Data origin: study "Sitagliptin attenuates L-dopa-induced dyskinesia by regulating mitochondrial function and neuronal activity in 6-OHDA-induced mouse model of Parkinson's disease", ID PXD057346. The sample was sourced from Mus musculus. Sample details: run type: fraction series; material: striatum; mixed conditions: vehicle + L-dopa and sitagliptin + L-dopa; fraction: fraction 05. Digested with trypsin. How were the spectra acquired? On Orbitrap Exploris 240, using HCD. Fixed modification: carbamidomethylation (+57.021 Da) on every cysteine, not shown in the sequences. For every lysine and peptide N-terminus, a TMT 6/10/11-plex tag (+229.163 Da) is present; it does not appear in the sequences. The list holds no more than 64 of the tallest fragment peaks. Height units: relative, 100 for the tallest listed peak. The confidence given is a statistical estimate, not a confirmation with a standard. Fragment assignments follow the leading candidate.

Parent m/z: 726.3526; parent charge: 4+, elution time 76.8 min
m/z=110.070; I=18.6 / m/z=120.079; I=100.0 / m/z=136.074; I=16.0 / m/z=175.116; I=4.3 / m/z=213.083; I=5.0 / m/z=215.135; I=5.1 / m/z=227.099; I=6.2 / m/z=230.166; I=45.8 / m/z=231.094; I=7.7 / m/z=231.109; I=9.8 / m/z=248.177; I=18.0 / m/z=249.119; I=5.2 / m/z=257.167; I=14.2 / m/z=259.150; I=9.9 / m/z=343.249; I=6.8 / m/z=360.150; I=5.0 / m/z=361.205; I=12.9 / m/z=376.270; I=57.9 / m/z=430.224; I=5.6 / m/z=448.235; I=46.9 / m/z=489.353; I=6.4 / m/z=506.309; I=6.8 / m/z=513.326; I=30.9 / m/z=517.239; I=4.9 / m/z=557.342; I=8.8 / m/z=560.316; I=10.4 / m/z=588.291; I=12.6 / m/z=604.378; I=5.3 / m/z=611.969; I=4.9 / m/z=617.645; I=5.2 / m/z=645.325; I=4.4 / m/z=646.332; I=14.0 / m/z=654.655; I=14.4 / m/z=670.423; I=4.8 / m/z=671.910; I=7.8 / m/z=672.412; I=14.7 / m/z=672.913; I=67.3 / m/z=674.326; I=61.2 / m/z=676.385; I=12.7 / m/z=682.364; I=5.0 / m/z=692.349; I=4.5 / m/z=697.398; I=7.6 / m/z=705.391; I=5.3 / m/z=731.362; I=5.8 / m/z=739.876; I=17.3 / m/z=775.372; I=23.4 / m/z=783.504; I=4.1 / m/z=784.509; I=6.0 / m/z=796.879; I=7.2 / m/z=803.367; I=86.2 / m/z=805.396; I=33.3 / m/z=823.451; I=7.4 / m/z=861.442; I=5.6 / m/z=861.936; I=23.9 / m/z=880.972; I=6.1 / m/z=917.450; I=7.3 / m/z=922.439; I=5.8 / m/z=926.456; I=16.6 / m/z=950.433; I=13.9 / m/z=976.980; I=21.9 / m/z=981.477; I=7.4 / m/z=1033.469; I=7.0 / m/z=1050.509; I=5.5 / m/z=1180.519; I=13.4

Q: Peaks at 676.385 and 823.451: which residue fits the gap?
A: The two peaks differ by 147.066; this matches phenylalanine (F), residue mass 147.068.

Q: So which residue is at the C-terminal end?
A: Residue: lysine (K).

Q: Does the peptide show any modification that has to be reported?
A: Negative.

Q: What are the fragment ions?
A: 376.270 is y1, 513.326 is y2, 257.167 is y2(2+), 676.385 is y3, 823.451 is y4, 739.876 is y9(2+), 805.396 is y10(2+), 861.936 is y11(2+), 926.456 is y12(2+), 976.980 is y13(2+), 1050.509 is y14(2+), 361.205 is b1, 448.235 is b2, 674.326 is b4, 803.367 is b5, 950.433 is b6, 1180.519 is b8, 731.362 is y9-NH3(2+), 796.879 is y10-NH3(2+), 917.450 is y12-H2O(2+), 430.224 is b2-H2O, 1033.469 is b7-H2O, 646.332 is a4, 775.372 is a5, 922.439 is a6, 213.083 is internal-TE-H2O, 227.099 is internal-PE, 231.094 is internal-TE, 231.109 is internal-FT-H2O, 249.119 is internal-FT, 110.070 is imm H, 120.079 is imm F, 136.074 is imm Y, 230.166 is whole tag

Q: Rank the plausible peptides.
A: MSPEEFTEIMNQREQFYHK
Certainty: 99%
Other possibilities: -

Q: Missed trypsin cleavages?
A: The sequence shows 1: after R13.

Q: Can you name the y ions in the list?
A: y1, y2, y3, y4, y9, y10, y11, y12, y13 and y14.

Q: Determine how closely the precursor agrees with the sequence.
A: The expected m/z is 726.3622, making the error -13.2 ppm.

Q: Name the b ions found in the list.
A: b1, b2, b4, b5, b6 and b8.